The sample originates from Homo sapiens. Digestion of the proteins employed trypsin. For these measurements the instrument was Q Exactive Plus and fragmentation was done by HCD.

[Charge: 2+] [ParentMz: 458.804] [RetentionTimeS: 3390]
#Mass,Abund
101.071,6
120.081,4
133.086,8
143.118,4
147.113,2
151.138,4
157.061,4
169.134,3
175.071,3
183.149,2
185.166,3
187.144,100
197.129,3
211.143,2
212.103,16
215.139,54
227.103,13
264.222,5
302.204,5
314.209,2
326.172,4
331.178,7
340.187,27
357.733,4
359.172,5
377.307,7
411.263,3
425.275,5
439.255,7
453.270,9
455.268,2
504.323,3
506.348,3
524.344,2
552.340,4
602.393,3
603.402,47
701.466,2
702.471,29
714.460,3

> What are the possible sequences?
TLVPELIK(+4.03) - 0.99

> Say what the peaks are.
{"y1": 151.138, "a2": 187.144, "b2-H2O": 197.129, "b2": 215.139, "PE internal": 227.103, "y2": 264.222, "y5²⁺": 302.204, "b3": 314.209, "VPE internal": 326.172, "PEL internal": 340.187, "y3": 377.307, "b4": 411.263, "LVPE internal": 439.255, "PELI internal": 453.270, "y4": 506.348, "y5": 603.402, "y6": 702.471}

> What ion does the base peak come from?
The signal at m/z 187.144 corresponds to a2, namely the first 2 residues (TL), charge 1+, minus CO.

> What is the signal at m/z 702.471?
The signal at m/z 702.471 is annotated y6: the last 6 residues (VPELIK), charge 1+.

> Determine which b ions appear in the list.
b2, b3 and b4.

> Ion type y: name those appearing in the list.
y1, y2, y3, y4, y5 and y6.